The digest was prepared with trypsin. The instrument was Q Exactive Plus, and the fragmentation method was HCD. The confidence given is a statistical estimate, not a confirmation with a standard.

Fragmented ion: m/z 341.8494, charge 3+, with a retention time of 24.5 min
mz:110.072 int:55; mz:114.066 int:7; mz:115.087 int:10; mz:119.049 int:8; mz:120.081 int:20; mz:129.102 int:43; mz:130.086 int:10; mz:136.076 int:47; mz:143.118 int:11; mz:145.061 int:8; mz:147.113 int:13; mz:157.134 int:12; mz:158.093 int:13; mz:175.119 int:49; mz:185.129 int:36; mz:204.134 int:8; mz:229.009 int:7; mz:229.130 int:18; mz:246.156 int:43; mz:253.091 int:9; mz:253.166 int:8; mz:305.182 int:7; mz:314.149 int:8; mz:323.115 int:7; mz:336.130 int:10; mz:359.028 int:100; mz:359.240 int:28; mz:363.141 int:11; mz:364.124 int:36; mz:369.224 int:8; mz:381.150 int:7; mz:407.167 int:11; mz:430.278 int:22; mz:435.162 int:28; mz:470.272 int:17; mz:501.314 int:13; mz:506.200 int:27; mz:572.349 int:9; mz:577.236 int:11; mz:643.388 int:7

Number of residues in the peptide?
It contains 10 residues.

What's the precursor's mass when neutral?
1022.526 Da, where the mass equals 3 times (m/z − 1.00728).

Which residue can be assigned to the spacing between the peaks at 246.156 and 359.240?
The observed gap, 113.084, agrees with the residue mass of leucine or isoleucine (L/I), 113.084.

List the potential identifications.
QDHAAAAIAR [99%]

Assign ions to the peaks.
110.072 is Imm-H | 157.134 is int AI-28 | 158.093 is y1-17 | 175.119 is y1 | 185.129 is int AI | 229.130 is y2-17 | 246.156 is y2 | 253.091 is int DH | 359.240 is y3 | 363.141 is b3-18 | 364.124 is b3-17 | 381.150 is b3 | 430.278 is y4 | 435.162 is b4-17 | 501.314 is y5 | 506.200 is b5-17 | 572.349 is y6 | 577.236 is b6-17 | 643.388 is y7

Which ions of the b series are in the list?
b3.

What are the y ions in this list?
y1, y2, y3, y4, y5, y6 and y7.

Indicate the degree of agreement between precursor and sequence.
Theoretical m/z = 341.8492, thus error = +0.6 ppm.